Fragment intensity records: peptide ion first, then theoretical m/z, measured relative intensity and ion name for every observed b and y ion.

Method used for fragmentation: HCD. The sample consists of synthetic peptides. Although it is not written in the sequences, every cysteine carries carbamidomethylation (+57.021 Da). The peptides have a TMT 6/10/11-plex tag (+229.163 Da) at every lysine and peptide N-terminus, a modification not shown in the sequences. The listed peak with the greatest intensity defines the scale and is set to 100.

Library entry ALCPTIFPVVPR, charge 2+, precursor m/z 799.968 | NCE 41
175.119	26	y1
272.172	43	y2
301.207	100	b1
371.240	10	y3
414.291	56	b2
470.309	2	y4
567.361	31	y5
574.322	54	b3
593.326	1	y10(2+)
671.375	2	b4
714.430	17	y6
772.422	40	b5
827.514	8	y7
885.507	34	b6
928.561	7	y8
1025.614	49	y9
1032.575	28	b7
1129.628	1	b8
1185.645	23	y10
1228.696	3	b9
1298.729	17	y11

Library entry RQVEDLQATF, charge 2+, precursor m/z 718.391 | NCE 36
166.086	13	y1
267.134	14	y2
386.271	4	b1
429.238	100	b5(2+)
485.780	16	b6(2+)
514.330	1	b2
549.809	85	b7(2+)
585.327	22	b8(2+)
635.851	5	b9(2+)
742.441	5	b4
857.468	48	b5
970.552	21	b6
1098.610	18	b7
1169.648	6	b8

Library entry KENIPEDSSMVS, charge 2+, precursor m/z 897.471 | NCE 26
205.118	4	y2
585.350	11	b6(2+)
587.428	3	b1
642.864	76	b7(2+)
686.380	16	b8(2+)
716.471	2	b2
729.896	71	b9(2+)
795.416	99	b10(2+)
830.514	7	b3
844.950	100	b11(2+)
851.345	15	y8
943.598	25	b4
1169.693	2	b6
1284.720	2	b7
1371.752	1	b8
1458.784	2	b9
1589.825	1	b10

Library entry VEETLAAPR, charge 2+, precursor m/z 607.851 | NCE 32
175.119	23	y1
272.172	23	y2
329.239	25	b1
343.209	9	y3
414.246	8	y4
458.281	19	b2
527.330	5	y5
587.324	27	b3
628.378	27	y6
688.371	44	b4
757.420	30	y7
801.456	56	b5
872.493	100	b6
886.463	66	y8
943.530	89	b7

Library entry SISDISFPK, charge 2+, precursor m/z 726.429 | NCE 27
317.202	22	b1
376.276	9	y1
430.286	27	b2
473.328	100	y2
517.318	11	b3
620.397	21	y3
632.345	94	b4
707.429	43	y4
745.429	35	b5
820.513	54	y5
832.461	22	b6
935.540	7	y6
979.530	35	b7
1022.572	16	y7
1135.656	7	y8

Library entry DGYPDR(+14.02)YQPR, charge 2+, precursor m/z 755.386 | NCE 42
175.119	36	y1
272.172	51	y2
345.197	92	b1
367.209	47	y5(2+)
400.230	15	y3
402.219	57	b2
473.249	11	y7(2+)
474.243	9	b6(2+)
563.294	38	y4
565.282	100	b3
583.291	92	y9(2+)
619.804	7	b8(2+)
662.335	5	b4
668.330	10	b9(2+)
733.410	25	y5
777.362	76	b5
1110.542	8	b7
1165.575	6	y9
1335.653	15	b9

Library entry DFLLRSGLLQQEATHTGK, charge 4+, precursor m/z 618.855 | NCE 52
345.197	85	b1
376.276	68	y1
433.297	100	y2
437.771	16	b5(2+)
481.287	6	b6(2+)
492.266	59	b2
509.798	29	b7(2+)
534.345	94	y3
566.340	56	b8(2+)
605.350	63	b3
622.882	25	b9(2+)
671.404	10	y4
686.911	23	b10(2+)
718.434	24	b4
750.940	13	b11(2+)
815.462	10	b12(2+)

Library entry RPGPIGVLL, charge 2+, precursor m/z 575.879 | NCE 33
132.102	4	y1
245.186	24	y2
319.203	2	b4(2+)
344.254	5	y3
375.745	5	b5(2+)
386.271	14	b1
404.256	12	b6(2+)
453.790	67	b7(2+)
510.332	100	b8(2+)
540.346	2	b3
611.413	1	y6
750.482	3	b5
765.487	9	y8
807.504	6	b6
906.572	19	b7
1019.656	4	b8

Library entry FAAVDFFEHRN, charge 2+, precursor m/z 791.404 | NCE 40
133.061	1	y1
289.162	12	y2
377.239	72	b1
426.221	67	y3
448.276	62	b2
519.313	63	b3
555.263	4	y4
618.381	22	b4
647.327	3	b9(2+)
702.332	5	y5
725.377	6	b10(2+)
733.408	100	b5
849.400	41	y6
880.477	29	b6
964.427	4	y7
1027.545	15	b7
1063.496	3	y8
1134.533	3	y9
1156.588	13	b8
1205.570	7	y10

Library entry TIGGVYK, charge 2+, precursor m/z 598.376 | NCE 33
331.218	96	b1
376.276	66	y1
444.302	53	b2
501.323	21	b3
539.339	60	y2
558.345	26	b4
638.407	13	y3
657.413	35	b5
695.429	31	y4
752.450	100	y5
820.477	27	b6
865.534	53	y6

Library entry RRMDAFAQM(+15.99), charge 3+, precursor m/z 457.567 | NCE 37
166.053	32	y1
271.690	6	b2(2+)
337.210	4	b3(2+)
386.271	3	b1
394.724	100	b4(2+)
430.242	35	b5(2+)
503.776	70	b6(2+)
539.295	44	b7(2+)
603.324	13	b8(2+)
859.477	1	b5
1006.545	3	b6
1077.583	1	b7

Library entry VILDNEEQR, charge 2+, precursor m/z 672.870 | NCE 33
175.119	63	y1
303.178	42	y2
329.239	63	b1
432.220	23	y3
442.323	39	b2
555.407	32	b3
561.263	3	y4
670.434	85	b4
675.306	100	y5
784.477	20	b5
790.333	21	y6
903.417	31	y7
913.519	33	b6
1016.501	66	y8
1042.562	43	b7

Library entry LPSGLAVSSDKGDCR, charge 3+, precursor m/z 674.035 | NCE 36
175.119	15	y1
335.150	76	y2
343.254	67	b1
432.732	38	y5(2+)
507.198	3	y4
527.339	2	b3
577.277	4	y8(2+)
584.361	15	b4
626.811	3	y9(2+)
662.330	8	y10(2+)
697.445	15	b5
718.872	3	y11(2+)
747.383	6	y12(2+)
757.453	3	b11(2+)
768.482	18	b6
785.964	3	b12(2+)
790.899	8	y13(2+)
839.425	100	y14(2+)
843.477	39	b13(2+)
864.456	11	y5
867.550	6	b7
923.493	11	b14(2+)
954.582	2	b8
979.483	2	y6
1066.515	4	y7
1153.547	13	y8
1156.641	12	b10
1252.615	5	y9
1323.652	7	y10
1493.758	2	y12
1580.790	2	y13